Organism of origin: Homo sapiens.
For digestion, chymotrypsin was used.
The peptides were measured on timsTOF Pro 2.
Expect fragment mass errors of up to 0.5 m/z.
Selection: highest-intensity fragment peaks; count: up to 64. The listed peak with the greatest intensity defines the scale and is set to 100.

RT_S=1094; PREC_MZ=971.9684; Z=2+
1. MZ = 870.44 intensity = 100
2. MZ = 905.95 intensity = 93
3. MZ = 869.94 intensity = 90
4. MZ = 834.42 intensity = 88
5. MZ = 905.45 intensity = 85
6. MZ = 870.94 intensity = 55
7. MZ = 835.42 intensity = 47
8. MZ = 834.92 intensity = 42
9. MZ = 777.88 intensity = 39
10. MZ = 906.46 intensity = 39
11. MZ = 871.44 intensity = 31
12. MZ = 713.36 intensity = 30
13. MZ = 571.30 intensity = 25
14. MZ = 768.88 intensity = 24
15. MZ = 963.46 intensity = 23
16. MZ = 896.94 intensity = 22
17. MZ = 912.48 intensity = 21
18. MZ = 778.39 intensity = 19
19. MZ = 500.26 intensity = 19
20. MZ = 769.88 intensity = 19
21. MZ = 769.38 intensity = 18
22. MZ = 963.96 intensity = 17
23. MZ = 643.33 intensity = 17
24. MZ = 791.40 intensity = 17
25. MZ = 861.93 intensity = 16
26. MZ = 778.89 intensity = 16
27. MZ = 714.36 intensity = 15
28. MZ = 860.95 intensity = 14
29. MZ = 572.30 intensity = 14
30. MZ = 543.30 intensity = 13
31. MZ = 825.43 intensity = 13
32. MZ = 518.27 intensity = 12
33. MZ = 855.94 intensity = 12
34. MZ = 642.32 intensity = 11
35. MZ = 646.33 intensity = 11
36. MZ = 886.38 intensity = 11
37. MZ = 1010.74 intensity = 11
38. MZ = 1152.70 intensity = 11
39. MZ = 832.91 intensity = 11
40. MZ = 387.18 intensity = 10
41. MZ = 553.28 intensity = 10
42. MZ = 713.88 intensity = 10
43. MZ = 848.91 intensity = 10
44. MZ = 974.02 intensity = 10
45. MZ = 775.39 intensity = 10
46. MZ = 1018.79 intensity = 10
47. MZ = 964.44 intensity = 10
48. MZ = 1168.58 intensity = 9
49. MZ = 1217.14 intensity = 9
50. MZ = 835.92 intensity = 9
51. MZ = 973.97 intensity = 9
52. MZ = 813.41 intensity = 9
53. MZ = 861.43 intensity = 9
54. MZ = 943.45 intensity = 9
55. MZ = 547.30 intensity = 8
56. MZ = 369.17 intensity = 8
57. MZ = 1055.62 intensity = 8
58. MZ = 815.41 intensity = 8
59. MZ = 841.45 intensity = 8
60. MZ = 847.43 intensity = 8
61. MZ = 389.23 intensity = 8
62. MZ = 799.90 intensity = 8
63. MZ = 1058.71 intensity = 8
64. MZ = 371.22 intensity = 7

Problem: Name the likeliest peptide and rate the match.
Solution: {"EEQLAAAKAQQEQELAAD": "99%"}

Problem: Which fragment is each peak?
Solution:
ion	m/z
b_3-H2O	369.17
y_4-H2O	371.22
b_3	387.18
y_4	389.23
b_4	500.26
y_5	518.27
a_5	543.30
b_5-H2O	553.28
b_5	571.30
b_6	642.32
y_6	646.33
b_7	713.36
y_7	775.39
b_14^2	777.88
a_8	813.41
b_8	841.45
b_16^2	869.94
y_8-NH3	886.38
b_17^2	905.45
b_9	912.48
b_11	1168.58